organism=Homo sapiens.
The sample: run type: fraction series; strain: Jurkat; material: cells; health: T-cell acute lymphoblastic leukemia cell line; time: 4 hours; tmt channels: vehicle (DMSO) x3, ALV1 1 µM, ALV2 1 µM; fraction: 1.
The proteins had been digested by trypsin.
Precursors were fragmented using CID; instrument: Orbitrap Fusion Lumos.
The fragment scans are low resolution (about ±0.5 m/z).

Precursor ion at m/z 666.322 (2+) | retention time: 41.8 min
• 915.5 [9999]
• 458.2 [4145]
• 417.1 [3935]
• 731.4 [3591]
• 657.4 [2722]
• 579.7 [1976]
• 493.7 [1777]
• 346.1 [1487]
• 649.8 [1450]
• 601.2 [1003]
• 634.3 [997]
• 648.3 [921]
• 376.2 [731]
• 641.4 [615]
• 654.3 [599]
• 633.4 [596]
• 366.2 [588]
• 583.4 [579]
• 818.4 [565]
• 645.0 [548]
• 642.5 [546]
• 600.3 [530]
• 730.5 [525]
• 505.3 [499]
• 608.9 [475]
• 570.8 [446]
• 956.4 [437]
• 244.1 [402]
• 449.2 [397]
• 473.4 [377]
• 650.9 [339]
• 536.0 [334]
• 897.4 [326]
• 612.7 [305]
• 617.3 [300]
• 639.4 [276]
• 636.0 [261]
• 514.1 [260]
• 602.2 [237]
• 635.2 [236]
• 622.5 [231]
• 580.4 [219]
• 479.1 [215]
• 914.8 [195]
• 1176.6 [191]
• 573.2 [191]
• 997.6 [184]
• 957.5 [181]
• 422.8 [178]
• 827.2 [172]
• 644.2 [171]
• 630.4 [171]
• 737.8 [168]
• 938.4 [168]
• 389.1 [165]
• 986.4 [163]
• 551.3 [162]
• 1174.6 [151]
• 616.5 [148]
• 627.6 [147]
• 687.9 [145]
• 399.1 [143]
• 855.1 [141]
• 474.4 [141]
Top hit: (ac)-MGDAPSPEEK(tmt)
Match confidence: 0.99
Share of listed intensity explained: 71% | Protein match: Tyrosine--tRNA ligase, cytoplasmic (YARS1, P54577) | Location: 1-10 | Species: Homo sapiens | Measured neutral mass: 1330.629 Da | Order not fixed by the main ion series: G2-D3
Matched peaks: 915.5 y6, 458.2 y6^2, 417.1 b4, 731.4 y4, 657.4 prec-H2O^2, 579.7 y9^2, 493.7 y7^2, 346.1 b3, 601.2 b6, 634.3 y3, 376.2 y1, 818.4 y5, 505.3 y2, 570.8 y9-H2O^2, 956.4 b9, 897.4 y6-H2O, 617.3 y3-NH3, 514.1 b5, 602.2 b6 13C, 635.2 y3 13C, 957.5 b9 13C